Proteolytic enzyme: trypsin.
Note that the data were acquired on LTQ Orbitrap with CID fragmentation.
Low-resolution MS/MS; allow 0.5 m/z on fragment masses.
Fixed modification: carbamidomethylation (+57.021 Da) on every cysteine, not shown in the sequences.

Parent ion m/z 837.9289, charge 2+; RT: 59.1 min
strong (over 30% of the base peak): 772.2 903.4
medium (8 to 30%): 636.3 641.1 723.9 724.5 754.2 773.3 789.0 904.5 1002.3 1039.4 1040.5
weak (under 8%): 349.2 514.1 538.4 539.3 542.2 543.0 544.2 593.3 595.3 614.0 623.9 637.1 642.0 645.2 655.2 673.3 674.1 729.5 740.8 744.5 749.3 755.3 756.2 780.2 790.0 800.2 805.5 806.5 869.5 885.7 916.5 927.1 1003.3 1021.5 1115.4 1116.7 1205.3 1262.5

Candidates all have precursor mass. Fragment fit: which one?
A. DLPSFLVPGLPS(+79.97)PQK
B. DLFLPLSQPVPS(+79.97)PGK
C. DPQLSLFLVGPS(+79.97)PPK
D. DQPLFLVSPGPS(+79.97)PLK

The answer is DLPSFLVPGLPS(+79.97)PQK, option A. Compare the matched b and y ions: 14 for A, 2 for B, 2 for C and 1 for D.

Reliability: 99%
What each peak is: 903.4: y8 | 772.2: b7 | 723.9: y13++ | 636.3: y5 | 773.3: b7 13C | 1039.4: b10 | 1002.3: y9 | 789.0: precursor-H3PO4++ | 754.2: b7-H2O | 1040.5: b10 13C | 673.3: b6 | 805.5: y8-H3PO4 | 1115.4: y10 | 780.2: y14++ | 1003.3: y9 13C | 538.4: y5-H3PO4 | 755.3: b7-H2O 13C | 1262.5: y11 | 806.5: y8-H3PO4 13C | 542.2: b5-H2O | 637.1: y5 13C | 539.3: y5-H3PO4 13C